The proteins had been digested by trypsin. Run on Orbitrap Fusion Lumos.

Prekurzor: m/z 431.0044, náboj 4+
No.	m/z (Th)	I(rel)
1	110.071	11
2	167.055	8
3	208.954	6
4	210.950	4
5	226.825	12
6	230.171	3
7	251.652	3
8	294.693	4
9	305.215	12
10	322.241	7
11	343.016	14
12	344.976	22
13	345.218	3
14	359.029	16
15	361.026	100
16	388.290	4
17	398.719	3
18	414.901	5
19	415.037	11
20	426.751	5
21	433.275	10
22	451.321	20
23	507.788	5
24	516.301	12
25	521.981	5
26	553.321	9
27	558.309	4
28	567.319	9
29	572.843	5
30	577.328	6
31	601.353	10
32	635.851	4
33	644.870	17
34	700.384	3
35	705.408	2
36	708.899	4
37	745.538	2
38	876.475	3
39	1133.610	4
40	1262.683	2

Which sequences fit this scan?
[+304.2071]-QSGIGRETHK[+304.2071]
How sure: 99%

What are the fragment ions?
y1	451.321
y2++	294.693
y3++	345.218
y6++	516.301
y7++	572.843
y8++	601.353
y9++	644.870
b1	433.275
b3	577.328
b8++	567.319
b9++	635.851
b7-H2O++	507.788
b8-H2O++	558.309
prec-NH3++++	426.751
imm. H	110.071
intact tag	305.215

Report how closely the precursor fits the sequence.
+0.5 ppm, based on a calculated m/z of 431.0042.

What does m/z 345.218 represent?
m/z 345.218 corresponds to y3++, i.e. the last 3 residues (THK), charge 2+.

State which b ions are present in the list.
b1, b3, b8 and b9.